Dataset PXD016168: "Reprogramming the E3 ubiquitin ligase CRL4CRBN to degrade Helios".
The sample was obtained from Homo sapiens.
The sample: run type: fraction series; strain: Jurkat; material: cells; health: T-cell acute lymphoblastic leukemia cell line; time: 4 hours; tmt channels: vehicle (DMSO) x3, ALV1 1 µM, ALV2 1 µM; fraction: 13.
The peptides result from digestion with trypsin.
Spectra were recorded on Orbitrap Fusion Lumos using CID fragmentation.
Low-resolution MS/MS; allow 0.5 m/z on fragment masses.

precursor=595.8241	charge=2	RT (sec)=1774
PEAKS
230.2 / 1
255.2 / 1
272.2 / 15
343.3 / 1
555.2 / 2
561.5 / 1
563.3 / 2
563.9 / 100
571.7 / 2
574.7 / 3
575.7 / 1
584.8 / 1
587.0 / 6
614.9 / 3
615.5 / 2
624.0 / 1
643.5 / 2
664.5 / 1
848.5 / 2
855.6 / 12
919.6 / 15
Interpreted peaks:
* 272.2 = y2 +PR
* 343.3 = b1 +[+229.1629]-I
* 919.6 = b6
* 587.0 = precursor-H2O 2+
Shortlist:
  [+229.1629]-INSVM[+15.9949]EPR [0.90]
Modified residues: a TMT 6/10/11-plex tag on the N-terminus and oxidation on M5 | Chemical formula: C47[13C]4H88N13[15N]O16S | Precursor error: +0.7 ppm | Order not shown by the fragments: N2-E6, P7-R8